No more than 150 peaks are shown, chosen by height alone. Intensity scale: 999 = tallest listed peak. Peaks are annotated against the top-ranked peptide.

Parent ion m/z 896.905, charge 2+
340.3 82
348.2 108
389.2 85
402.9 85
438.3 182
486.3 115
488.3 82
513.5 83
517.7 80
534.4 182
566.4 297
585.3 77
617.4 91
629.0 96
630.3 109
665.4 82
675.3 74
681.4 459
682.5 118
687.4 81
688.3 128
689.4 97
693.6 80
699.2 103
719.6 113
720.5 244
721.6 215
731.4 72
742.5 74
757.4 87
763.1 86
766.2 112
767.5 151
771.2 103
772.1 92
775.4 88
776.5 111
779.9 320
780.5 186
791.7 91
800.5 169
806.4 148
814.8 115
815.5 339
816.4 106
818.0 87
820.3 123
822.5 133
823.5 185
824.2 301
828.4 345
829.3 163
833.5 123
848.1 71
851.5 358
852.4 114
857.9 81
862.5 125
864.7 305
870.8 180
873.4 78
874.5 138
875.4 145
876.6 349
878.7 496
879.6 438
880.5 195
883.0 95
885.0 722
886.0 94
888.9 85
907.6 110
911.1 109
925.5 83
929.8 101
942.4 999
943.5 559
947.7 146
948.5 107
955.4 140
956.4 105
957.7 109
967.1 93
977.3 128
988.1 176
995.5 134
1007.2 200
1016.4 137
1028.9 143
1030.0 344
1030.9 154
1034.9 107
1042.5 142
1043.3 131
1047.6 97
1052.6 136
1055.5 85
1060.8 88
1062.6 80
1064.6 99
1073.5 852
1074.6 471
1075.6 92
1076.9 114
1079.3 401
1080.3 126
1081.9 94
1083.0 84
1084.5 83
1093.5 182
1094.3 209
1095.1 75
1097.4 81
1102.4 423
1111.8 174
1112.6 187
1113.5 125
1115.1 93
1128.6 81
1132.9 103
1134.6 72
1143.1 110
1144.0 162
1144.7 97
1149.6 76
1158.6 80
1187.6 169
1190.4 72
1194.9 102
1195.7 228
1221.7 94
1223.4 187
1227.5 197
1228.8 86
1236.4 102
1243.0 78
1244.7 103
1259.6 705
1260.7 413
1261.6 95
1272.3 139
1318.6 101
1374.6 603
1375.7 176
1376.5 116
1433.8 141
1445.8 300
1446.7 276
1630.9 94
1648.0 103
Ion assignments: y4 (438.3) | y5 (566.4) | y6 (681.4) | y7 (828.4) | y8 (942.4) | y9 (1073.5) | y10 (1259.6) | y11 (1374.6) | y12 (1445.8) | y13(2+) (779.9) | y14(2+) (815.5) | b3 (348.2) | b5 (534.4) | b6 (720.5) | b7 (851.5) | b9 (1112.6) | b10 (1227.5) | y8-NH3 (925.5) | y6 13C (682.5) | y7 13C (829.3) | b7 13C (852.4) | y8 13C (943.5) | y9 13C (1074.6) | b9 13C (1113.5) | y10 13C (1260.7) | y11 13C (1375.7) | y12 13C (1446.7)
Shortlist:
  YALADWMNFDQGSFK (very high, 99%)
Formula: C83H113N19O24S; Monoisotopic mass: 1791.7927 Da; Matched intensity: 35%; Cleavages seen: 11 of 14; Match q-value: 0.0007; Protein match: Carbon starvation protein CstA (SAMN02745229_01550, A0A1M5YL85); Residues: 353-367; Protein's organism: Butyrivibrio fibrisolvens; Neutral mass: 1791.795 Da; Order taken from the database: G12-K15

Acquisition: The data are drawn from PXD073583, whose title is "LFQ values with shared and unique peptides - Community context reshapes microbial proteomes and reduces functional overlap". Sample conditions: medium: YCFA medium. Digestion enzyme: trypsin. Fragmentation was done with CID. Fragment m/z values are accurate only to about 0.5.